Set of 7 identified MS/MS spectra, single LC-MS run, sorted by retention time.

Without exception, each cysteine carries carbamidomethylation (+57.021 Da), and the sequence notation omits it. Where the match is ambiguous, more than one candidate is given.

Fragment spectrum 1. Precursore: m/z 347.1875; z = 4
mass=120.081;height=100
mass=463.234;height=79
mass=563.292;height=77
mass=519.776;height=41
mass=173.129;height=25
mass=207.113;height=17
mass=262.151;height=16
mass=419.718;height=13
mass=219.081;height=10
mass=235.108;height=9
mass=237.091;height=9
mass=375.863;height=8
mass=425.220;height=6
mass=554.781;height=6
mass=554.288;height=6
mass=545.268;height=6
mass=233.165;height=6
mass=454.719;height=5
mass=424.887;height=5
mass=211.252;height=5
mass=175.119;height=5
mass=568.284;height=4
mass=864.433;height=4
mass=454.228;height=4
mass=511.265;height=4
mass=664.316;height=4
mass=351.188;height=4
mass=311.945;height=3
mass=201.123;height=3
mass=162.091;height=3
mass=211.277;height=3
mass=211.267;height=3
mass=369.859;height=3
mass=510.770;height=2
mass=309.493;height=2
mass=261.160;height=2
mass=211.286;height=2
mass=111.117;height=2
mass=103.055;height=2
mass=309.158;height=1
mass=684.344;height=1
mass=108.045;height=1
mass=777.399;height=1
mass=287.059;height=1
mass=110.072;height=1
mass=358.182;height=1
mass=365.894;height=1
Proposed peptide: IFSISHRGPESR 99%
Fragment ions:
175.119: y1
262.151: y2
545.268: y5
351.188: y6 2+
419.718: y7 2+
463.234: y8 2+
309.158: y8 3+
519.776: y9 2+
563.292: y10 2+
375.863: y10 3+
424.887: y11 3+
261.160: b2
684.344: y6-NH3
454.228: y8-H2O 2+
454.719: y8-NH3 2+
510.770: y9-H2O 2+
511.265: y9-NH3 2+
554.781: y10-NH3 2+
554.288: b10-NH3 2+
233.165: a2
173.129: internal SI-CO
201.123: internal SI
207.113: internal FS-CO
235.108: internal FS
110.072: imm. H
120.081: imm. F
309.493: y8 3+ isotope
425.220: y11 3+ isotope

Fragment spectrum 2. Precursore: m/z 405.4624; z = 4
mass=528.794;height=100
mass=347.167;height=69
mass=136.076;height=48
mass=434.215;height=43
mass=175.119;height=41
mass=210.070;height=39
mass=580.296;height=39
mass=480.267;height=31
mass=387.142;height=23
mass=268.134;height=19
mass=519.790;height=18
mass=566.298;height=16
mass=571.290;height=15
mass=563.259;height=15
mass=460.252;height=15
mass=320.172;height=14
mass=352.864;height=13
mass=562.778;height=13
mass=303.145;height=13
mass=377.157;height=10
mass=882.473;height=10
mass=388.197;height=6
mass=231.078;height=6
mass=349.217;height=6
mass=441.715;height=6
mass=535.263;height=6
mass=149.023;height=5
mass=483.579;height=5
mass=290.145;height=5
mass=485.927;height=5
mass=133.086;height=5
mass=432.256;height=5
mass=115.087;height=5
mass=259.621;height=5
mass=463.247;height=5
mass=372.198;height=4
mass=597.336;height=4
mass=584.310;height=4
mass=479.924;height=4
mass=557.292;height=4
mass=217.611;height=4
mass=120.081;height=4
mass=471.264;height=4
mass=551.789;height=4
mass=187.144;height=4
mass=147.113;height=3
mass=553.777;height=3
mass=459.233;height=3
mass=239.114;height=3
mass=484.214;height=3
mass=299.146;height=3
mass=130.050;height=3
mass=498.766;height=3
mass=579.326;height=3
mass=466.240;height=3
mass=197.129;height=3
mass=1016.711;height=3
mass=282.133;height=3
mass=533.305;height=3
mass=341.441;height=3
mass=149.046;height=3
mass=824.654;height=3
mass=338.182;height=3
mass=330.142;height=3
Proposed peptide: YRNEPTRLEIGDR 99%
Fragment ions:
175.119: y1
290.145: y2
347.167: y3
460.252: y4
480.267: y8 2+
528.794: y9 2+
352.864: y9 3+
485.927: y12 3+
320.172: b2
434.215: b3
217.611: b3 2+
563.259: b4
282.133: b4 2+
459.233: b7 2+
580.296: b9 2+
330.142: y3-NH3
571.290: y5-H2O
471.264: y8-H2O 2+
519.790: y9-H2O 2+
584.310: y10-H2O 2+
303.145: b2-NH3
535.263: a4
597.336: internal PTRLE
136.076: imm. Y

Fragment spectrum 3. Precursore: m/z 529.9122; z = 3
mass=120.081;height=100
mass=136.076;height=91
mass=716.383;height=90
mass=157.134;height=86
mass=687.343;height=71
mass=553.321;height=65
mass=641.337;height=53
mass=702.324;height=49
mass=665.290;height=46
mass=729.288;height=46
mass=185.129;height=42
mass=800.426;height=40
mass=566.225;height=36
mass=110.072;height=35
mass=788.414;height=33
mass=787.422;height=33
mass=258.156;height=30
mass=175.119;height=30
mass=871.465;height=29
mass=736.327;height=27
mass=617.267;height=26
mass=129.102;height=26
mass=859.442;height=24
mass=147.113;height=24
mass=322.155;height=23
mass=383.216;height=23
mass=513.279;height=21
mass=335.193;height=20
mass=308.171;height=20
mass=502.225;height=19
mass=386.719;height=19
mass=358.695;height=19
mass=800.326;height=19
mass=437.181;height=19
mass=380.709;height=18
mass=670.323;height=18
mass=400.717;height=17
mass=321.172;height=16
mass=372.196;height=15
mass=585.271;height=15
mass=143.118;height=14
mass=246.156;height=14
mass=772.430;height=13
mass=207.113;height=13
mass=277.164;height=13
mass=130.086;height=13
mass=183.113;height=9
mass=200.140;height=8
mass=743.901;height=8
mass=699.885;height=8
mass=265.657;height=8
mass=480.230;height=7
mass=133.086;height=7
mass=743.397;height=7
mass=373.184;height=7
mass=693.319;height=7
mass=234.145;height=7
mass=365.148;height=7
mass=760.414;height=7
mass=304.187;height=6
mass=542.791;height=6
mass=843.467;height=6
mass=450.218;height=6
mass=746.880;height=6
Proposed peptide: LRQDQFAYEDM(ox)R 99%
Fragment ions:
175.119: y1
322.155: y2
437.181: y3
566.225: y4
729.288: y5
365.148: y5 2+
800.326: y6
513.279: b4
641.337: b5
321.172: b5 2+
859.442: b7
258.156: y2-CH4SO
373.184: y3-CH4SO
502.225: y4-CH4SO
665.290: y5-CH4SO
736.327: y6-CH4SO
120.081: imm. F
136.076: imm. Y

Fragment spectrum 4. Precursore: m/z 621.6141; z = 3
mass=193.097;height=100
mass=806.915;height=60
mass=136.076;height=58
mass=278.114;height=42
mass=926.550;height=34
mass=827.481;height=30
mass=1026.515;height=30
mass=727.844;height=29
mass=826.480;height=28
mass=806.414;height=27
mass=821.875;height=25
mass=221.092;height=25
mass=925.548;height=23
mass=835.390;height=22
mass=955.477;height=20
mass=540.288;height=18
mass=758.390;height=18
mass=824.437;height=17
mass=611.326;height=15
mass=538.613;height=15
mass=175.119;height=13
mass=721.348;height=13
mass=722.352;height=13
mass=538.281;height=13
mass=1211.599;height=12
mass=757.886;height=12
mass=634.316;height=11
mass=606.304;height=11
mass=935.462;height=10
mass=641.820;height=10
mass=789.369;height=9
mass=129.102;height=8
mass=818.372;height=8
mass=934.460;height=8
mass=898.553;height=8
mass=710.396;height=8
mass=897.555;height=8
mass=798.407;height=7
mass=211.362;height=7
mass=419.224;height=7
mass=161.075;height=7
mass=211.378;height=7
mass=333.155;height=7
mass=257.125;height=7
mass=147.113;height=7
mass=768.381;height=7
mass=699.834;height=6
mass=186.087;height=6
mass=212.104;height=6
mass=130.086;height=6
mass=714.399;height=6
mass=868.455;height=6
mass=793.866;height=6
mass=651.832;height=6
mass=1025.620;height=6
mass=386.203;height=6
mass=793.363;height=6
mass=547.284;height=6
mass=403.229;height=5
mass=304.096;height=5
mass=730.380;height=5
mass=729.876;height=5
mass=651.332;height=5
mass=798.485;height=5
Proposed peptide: GYGMGDAGQAMNVAHQQK 99%
Fragment ions:
147.113: y1
403.229: y3
540.288: y4
611.326: y5
710.396: y6
824.437: y7
955.477: y8
1026.515: y9
1211.599: y11
606.304: y11 2+
641.820: y12 2+
727.844: y14 2+
793.363: y15 2+
821.875: y16 2+
221.092: b2
278.114: b3
129.102: y1-H2O
130.086: y1-NH3
386.203: y3-NH3
193.097: a2
186.087: internal GQ
257.125: internal QQ
304.096: internal MGD
136.076: imm. Y
793.866: y15 2+ isotope

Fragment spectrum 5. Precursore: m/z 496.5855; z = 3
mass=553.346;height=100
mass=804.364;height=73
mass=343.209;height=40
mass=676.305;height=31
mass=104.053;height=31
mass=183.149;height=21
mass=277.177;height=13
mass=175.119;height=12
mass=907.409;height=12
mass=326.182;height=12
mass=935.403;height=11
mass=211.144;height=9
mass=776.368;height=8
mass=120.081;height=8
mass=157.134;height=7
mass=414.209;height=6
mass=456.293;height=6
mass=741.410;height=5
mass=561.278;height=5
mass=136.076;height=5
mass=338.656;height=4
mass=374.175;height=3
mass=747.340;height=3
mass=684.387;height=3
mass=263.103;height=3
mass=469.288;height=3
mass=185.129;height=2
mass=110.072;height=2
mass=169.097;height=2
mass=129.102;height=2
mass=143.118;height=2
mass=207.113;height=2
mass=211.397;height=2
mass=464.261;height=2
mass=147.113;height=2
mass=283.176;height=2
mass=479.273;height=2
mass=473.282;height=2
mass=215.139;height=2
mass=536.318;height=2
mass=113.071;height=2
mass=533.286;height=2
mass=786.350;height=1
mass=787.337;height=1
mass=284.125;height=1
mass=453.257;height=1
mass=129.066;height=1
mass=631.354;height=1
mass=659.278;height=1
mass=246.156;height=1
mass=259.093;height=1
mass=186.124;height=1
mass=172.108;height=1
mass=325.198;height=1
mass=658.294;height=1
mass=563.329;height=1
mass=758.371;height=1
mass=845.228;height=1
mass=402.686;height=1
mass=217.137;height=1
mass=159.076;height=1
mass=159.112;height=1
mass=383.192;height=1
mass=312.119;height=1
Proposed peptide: RDAAFDAGMPIPAR 99%
Fragment ions:
175.119: y1
246.156: y2
343.209: y3
172.108: y3 2+
456.293: y4
553.346: y5
277.177: y5 2+
684.387: y6
741.410: y7
414.209: b4
561.278: b5
676.305: b6
338.656: b6 2+
747.340: b7
374.175: b7 2+
804.364: b8
402.686: b8 2+
935.403: b9
325.198: y3-H2O
326.182: y3-NH3
536.318: y5-NH3
658.294: b6-H2O
659.278: b6-NH3
786.350: b8-H2O
787.337: b8-NH3
533.286: a5
776.368: a8
907.409: a9
129.066: internal AG
169.097: internal PA
183.149: internal PI-CO
211.144: internal PI
263.103: internal FD
104.053: imm. M
120.081: imm. F

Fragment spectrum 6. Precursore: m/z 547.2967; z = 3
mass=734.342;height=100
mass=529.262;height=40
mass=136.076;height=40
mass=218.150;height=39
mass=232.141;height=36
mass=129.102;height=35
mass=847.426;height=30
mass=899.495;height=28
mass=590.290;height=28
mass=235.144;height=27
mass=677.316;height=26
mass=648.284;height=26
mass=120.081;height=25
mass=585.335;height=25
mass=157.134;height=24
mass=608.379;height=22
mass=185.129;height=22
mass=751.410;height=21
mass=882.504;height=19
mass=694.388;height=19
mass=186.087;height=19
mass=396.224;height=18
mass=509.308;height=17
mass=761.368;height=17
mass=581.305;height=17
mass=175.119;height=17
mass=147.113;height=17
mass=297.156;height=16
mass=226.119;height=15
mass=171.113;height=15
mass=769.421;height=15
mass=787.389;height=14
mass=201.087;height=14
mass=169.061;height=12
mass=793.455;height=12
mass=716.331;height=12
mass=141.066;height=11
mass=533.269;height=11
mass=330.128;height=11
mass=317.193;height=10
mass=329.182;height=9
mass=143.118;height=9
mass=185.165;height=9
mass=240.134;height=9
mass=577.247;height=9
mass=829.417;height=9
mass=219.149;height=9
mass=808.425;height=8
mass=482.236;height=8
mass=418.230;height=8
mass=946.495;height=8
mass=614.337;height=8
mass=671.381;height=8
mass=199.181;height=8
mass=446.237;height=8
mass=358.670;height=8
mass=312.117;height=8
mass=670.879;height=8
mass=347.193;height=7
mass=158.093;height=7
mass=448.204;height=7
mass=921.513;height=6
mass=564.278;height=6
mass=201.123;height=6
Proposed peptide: ANPQAVLVIGSGSEAAR 99%
Fragment ions:
175.119: y1
317.193: y3
446.237: y4
533.269: y5
590.290: y6
677.316: y7
734.342: y8
847.426: y9
946.495: y10
186.087: b2
482.236: b5
581.305: b6
694.388: b7
793.455: b8
716.331: y8-H2O
358.670: y8-H2O 2+
829.417: y9-H2O
169.061: b2-NH3
564.278: b6-NH3
158.093: a2
297.156: internal PQA
396.224: internal PQAV
509.308: internal PQAVL
608.379: internal PQAVLV
Likely also present: RVTIDPSLLAEGEDK (3+), giving y1 147.113, y4 448.204, y5 577.247, b5 585.335, y6 648.284, y7 761.368, b7 769.421, b8 882.504

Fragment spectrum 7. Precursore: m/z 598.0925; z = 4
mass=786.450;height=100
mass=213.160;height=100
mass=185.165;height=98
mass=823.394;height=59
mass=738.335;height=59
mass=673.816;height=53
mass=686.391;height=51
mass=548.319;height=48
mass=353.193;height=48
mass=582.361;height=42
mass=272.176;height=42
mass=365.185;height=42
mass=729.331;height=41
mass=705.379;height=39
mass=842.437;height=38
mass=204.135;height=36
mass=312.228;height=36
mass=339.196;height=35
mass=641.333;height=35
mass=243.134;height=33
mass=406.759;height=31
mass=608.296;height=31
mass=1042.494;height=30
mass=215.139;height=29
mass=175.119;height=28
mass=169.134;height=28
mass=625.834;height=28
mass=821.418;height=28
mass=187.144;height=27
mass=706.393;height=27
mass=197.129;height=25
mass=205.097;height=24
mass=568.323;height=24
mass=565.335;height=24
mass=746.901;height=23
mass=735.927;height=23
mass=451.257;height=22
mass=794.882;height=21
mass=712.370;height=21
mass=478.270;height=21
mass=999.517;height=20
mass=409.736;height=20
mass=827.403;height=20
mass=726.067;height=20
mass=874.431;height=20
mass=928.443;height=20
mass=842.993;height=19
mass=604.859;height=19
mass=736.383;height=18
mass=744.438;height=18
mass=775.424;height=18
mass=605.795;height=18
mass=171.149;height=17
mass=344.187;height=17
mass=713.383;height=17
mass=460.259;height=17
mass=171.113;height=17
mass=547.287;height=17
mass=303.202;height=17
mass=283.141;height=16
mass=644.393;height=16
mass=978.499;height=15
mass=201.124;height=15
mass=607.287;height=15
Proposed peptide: NRPLSHITVYLPADLGRPITR 90%
Fragment ions:
175.119: y1
406.759: y7 2+
548.319: y10 2+
604.859: y11 2+
686.391: y12 2+
735.927: y13 2+
786.450: y14 2+
842.993: y15 2+
568.323: b5
705.379: b6
353.193: b6 2+
409.736: b7 2+
460.259: b8 2+
344.187: b6-H2O 2+
451.257: b8-H2O 2+
Likely also present: VLVVGNPANTNAYIAM(ox)K (3+), giving b2 213.160, b3 312.228, y3 365.185, y4 478.270, b6 582.361, y5 641.333, y6 712.370

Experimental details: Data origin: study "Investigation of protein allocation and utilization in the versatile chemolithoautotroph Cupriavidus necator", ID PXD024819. Derived from Cupriavidus necator H16. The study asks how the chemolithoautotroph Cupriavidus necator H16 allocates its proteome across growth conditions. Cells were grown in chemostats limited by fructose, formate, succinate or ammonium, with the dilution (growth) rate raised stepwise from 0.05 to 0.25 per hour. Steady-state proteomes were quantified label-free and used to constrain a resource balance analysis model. Sample details: strain: H16 (DSM 428); genome: GCA_000009285.2; material: whole cells; setting: chemostat steady state; medium: minimal medium, ammonium limitation (fructose carbon source); dilution rate: 0.20 per hour. Digested with trypsin. The measurements used Q Exactive HF as the mass spectrometer and HCD for fragmentation.